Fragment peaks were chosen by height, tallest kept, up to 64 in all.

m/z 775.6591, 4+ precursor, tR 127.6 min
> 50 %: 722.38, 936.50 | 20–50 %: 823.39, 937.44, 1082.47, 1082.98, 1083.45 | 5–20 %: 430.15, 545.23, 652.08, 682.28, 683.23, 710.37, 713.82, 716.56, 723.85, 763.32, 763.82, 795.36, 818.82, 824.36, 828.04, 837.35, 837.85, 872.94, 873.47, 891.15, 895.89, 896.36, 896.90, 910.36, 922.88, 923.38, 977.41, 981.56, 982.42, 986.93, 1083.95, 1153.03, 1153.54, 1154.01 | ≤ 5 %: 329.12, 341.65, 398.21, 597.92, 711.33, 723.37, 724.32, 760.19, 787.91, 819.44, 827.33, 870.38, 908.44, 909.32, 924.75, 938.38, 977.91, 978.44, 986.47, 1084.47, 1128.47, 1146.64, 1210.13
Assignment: [TMTpro]-EEFLIPIYHQVAVQFADLHDTPGR (99%)
PTMs: a TMTpro tag on the N-terminus
Molecular formula: C137[13C]7H216N34[15N]2O40
Theoretical neutral mass: 3098.6150 Da
Precursor mass error: -2.5 ppm
From protein: Acetyl-CoA carboxylase 1 (ACACA, Q13085)
Measured neutral mass: 3098.607 Da
Residues whose order the peaks leave open: E1-F3, P6-I7, V13-Q14, P22-R24
Assignments: 329.12 -> y3; 341.65 -> y6^2+; 398.21 -> y7^2+; 430.15 -> y4; 545.23 -> y5; 682.28 -> y6; 683.23 -> y6 isotope; 710.37 -> b3; 711.33 -> b3 isotope; 713.82 -> y13^2+; 722.38 -> y19^3+; 723.85 -> b9^2+; 763.32 -> y14^2+; 787.91 -> b10^2+; 795.36 -> y7; 823.39 -> b4; 824.36 -> b4 isotope; 827.33 -> y15^2+; 872.94 -> b12^2+; 891.15 -> b20^3+; 896.36 -> y16^2+; 910.36 -> y8; 936.50 -> b5; 937.44 -> b5 isotope; 977.41 -> y17^2+; 981.56 -> y9; 982.42 -> y9 isotope; 986.93 -> b14^2+; 1082.98 -> y19^2+; 1128.47 -> y10; 1146.64 -> b7; 1153.54 -> b17^2+

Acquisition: The specimen is from Homo sapiens. Experimental condition: strain: Ramos; material: cells; extract: streptavidin enrichment of probe-labelled proteins (protein-directed ABPP); method: TMT multiplex, MS3, Orbitrap; multiplexed conditions: DMSO or competitors FWG-1A, FWG-1B, FWG-2A, FWG-2B (50 µM, 3 h) followed by alkyne probes FWG-3A, FWG-3B, FWG-4A, FWG-4B (10 µM, 1 h); fraction: 09. The peptides result from digestion with trypsin. Dissociation method: CID. Low-resolution MS/MS; allow 0.5 m/z on fragment masses.